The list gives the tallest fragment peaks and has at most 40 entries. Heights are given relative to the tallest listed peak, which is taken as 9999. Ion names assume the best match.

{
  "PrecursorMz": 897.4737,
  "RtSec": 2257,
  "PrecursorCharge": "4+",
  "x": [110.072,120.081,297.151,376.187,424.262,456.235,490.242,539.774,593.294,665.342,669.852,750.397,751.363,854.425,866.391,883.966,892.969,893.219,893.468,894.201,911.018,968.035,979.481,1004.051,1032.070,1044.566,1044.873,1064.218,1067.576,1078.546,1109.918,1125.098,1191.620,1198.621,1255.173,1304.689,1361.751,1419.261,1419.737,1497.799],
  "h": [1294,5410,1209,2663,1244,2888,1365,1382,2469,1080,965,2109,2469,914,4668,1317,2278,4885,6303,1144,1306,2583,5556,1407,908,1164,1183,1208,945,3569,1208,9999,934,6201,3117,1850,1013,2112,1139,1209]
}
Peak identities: 456.235 -> y4, 593.294 -> y5 +H, 297.151 -> y5^2, 751.363 -> y7 +SA, 376.187 -> y7^2, 866.391 -> y8 +D, 979.481 -> y9 +L, 490.242 -> y9^2, 1078.546 -> y10 +V, 539.774 -> y10^2, 1191.620 -> y11 +L, 669.852 -> y12^2 +F, 665.342 -> y19^3, 968.035 -> b20^2, 1032.070 -> b22^2 +AG, 1067.576 -> b23^2 +A, 1125.098 -> b24^2 +D, 750.397 -> b24^3, 1198.621 -> b25^2 +F, 1255.173 -> b26^2 +L, 1304.689 -> b27^2 +V, 1497.799 -> b31^2, 1044.566 -> b32^3 +H, 892.969 -> parent-18^4, 893.219 -> parent-17^4, 110.072 -> H immonium, 120.081 -> F immonium, 893.468 -> parent-17^4 iso1
Interpretation: VGAAIGVGGDRGERVQALLDAGADFLVLDSAHGHSR - 0.90
Modified residues: none; Calculated monoisotopic mass: 3585.8400 Da; Bonds covered: 12 of 35; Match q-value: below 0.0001; Order not fixed by the main ion series: V1-A17, L18-D20, A21-G22, S30-A31, G33-R36

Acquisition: Sample details: material: cells; genotype: wild type; treatment: electron donor: ethanol; dose: 20 mM; medium: sulfate basal medium with cobalt and vitamin B12; time: mid-exponential phase. Proteins were digested with trypsin. The fragmentation method was HCD, and the measurements were made on Orbitrap Exploris 480.